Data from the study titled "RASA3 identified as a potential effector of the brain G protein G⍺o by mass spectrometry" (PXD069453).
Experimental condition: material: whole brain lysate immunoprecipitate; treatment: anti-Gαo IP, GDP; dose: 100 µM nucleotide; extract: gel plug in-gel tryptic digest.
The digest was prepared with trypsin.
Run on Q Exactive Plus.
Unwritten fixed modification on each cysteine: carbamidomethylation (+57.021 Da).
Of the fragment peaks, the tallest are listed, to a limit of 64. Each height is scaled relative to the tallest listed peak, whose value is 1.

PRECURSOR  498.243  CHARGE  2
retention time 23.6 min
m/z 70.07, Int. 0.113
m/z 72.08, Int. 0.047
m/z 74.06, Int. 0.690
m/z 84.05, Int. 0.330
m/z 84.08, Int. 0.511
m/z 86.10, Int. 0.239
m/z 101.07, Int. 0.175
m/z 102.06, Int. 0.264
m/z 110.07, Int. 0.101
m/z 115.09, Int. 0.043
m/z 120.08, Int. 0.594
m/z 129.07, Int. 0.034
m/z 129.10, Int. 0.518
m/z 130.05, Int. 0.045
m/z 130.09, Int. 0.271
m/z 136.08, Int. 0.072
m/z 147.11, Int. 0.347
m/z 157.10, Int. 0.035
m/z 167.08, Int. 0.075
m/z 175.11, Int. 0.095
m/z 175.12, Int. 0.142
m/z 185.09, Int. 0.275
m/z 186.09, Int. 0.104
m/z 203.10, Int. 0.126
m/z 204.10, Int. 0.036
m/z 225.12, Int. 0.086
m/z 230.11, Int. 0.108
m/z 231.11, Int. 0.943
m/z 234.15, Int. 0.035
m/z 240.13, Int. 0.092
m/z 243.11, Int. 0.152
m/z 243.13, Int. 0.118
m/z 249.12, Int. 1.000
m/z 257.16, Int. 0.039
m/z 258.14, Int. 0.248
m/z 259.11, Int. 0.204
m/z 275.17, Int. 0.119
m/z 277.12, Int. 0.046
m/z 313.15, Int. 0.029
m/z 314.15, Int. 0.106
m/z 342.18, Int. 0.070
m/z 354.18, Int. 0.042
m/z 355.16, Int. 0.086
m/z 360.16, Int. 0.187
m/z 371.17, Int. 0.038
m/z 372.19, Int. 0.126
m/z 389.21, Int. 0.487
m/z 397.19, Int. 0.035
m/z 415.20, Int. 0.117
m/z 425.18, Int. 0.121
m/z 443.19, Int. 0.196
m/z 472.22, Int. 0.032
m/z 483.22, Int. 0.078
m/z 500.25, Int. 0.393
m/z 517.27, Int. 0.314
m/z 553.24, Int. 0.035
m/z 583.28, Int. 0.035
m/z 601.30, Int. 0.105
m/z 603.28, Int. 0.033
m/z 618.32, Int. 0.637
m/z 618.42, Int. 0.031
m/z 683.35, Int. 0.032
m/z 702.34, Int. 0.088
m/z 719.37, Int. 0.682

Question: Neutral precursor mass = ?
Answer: Multiplying (m/z − 1.00728) by 2 gives a neutral mass of 994.471 Da.

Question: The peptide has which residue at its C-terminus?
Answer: The residue is lysine (K).

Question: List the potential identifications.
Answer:
#1 EFTTQNQK [99%]

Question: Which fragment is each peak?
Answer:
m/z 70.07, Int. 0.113 [n/a]
m/z 72.08, Int. 0.047 [n/a]
m/z 74.06, Int. 0.690 [immonium T]
m/z 84.05, Int. 0.330 [immonium E-18]
m/z 84.08, Int. 0.511 [immonium K-17]
m/z 86.10, Int. 0.239 [n/a]
m/z 101.07, Int. 0.175 [immonium Q]
m/z 102.06, Int. 0.264 [a1]
m/z 110.07, Int. 0.101 [n/a]
m/z 115.09, Int. 0.043 [n/a]
m/z 120.08, Int. 0.594 [immonium F]
m/z 129.07, Int. 0.034 [n/a]
m/z 129.10, Int. 0.518 [y1-18]
m/z 130.05, Int. 0.045 [n/a]
m/z 130.09, Int. 0.271 [y1-17]
m/z 136.08, Int. 0.072 [n/a]
m/z 147.11, Int. 0.347 [y1]
m/z 157.10, Int. 0.035 [n/a]
m/z 167.08, Int. 0.075 [n/a]
m/z 175.11, Int. 0.095 [internal TT-28]
m/z 175.12, Int. 0.142 [n/a]
m/z 185.09, Int. 0.275 [internal TT-18]
m/z 186.09, Int. 0.104 [n/a]
m/z 203.10, Int. 0.126 [internal TT]
m/z 204.10, Int. 0.036 [n/a]
m/z 225.12, Int. 0.086 [n/a]
m/z 230.11, Int. 0.108 [internal TQ]
m/z 231.11, Int. 0.943 [n/a]
m/z 234.15, Int. 0.035 [n/a]
m/z 240.13, Int. 0.092 [n/a]
m/z 243.11, Int. 0.152 [internal QN]
m/z 243.13, Int. 0.118 [n/a]
m/z 249.12, Int. 1.000 [a2]
m/z 257.16, Int. 0.039 [y2-18]
m/z 258.14, Int. 0.248 [y2-17]
m/z 259.11, Int. 0.204 [b2-18]
m/z 275.17, Int. 0.119 [y2]
m/z 277.12, Int. 0.046 [b2]
m/z 313.15, Int. 0.029 [n/a]
m/z 314.15, Int. 0.106 [n/a]
m/z 342.18, Int. 0.070 [n/a]
m/z 354.18, Int. 0.042 [n/a]
m/z 355.16, Int. 0.086 [n/a]
m/z 360.16, Int. 0.187 [b3-18]
m/z 371.17, Int. 0.038 [internal QNQ]
m/z 372.19, Int. 0.126 [y3-17]
m/z 389.21, Int. 0.487 [y3]
m/z 397.19, Int. 0.035 [n/a]
m/z 415.20, Int. 0.117 [n/a]
m/z 425.18, Int. 0.121 [n/a]
m/z 443.19, Int. 0.196 [n/a]
m/z 472.22, Int. 0.032 [internal TQNQ]
m/z 483.22, Int. 0.078 [n/a]
m/z 500.25, Int. 0.393 [y4-17]
m/z 517.27, Int. 0.314 [y4]
m/z 553.24, Int. 0.035 [n/a]
m/z 583.28, Int. 0.035 [n/a]
m/z 601.30, Int. 0.105 [y5-17]
m/z 603.28, Int. 0.033 [n/a]
m/z 618.32, Int. 0.637 [y5]
m/z 618.42, Int. 0.031 [n/a]
m/z 683.35, Int. 0.032 [n/a]
m/z 702.34, Int. 0.088 [y6-17]
m/z 719.37, Int. 0.682 [y6]